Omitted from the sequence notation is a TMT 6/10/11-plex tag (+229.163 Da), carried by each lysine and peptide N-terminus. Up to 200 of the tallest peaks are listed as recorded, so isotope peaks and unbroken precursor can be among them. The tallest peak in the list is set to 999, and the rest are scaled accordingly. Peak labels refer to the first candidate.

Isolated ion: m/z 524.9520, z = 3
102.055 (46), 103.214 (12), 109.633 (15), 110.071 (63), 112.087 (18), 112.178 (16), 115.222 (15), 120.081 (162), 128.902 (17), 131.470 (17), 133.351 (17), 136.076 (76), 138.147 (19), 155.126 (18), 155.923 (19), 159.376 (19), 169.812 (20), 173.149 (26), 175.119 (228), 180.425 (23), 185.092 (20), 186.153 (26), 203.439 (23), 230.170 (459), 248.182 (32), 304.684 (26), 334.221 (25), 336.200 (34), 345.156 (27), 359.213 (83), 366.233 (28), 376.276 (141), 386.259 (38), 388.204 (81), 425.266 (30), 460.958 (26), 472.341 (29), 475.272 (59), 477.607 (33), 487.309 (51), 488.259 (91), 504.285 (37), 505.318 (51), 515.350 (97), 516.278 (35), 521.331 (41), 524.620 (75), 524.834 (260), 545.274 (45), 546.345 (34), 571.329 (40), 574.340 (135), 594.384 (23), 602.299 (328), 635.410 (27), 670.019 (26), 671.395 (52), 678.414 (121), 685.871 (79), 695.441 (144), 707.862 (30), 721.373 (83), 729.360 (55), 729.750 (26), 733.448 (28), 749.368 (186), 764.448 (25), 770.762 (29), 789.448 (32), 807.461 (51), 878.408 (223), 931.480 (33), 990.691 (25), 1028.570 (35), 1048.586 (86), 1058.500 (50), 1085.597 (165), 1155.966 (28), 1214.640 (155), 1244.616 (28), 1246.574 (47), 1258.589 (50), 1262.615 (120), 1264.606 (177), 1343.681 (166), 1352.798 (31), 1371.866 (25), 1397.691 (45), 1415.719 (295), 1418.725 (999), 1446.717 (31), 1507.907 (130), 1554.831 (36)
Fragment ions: 175.119 -> y_1 +R, 695.441 -> y_3 +YK, 1028.570 -> y_6 +GFE, 1085.597 -> y_7 +G, 1214.640 -> y_8 +E, 359.213 -> b_1 +E, 488.259 -> b_2 +E, 545.274 -> b_3 +G, 602.299 -> b_4 +G, 749.368 -> b_5 +F, 878.408 -> b_6 +E, 515.350 -> y_2-17, 678.414 -> y_3-17, 807.461 -> y_4-17, 721.373 -> a_5, 102.055 -> imm. E, 112.087 -> imm. R-17, 120.081 -> imm. F, 136.076 -> imm. Y, 230.170 -> cleaved tag
Possible identities: {"EEGGFEYKR": 0.99}
PTMs: only the fixed ones | Calculated monoisotopic mass: 1571.8350 Da | Share of listed intensity explained: 38% | Backbone bonds with an ion: 7 of 8 | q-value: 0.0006 | Protein's organism: Canis lupus | Neutral mass: 1571.834 Da | Order not shown by the fragments: Y7-K8

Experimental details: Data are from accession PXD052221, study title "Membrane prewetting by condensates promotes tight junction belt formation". Origin (species): Canis lupus familiaris. Experimental condition: strain: MDCK-II. The digesting enzyme was trypsin. Data were collected on Orbitrap Fusion Lumos.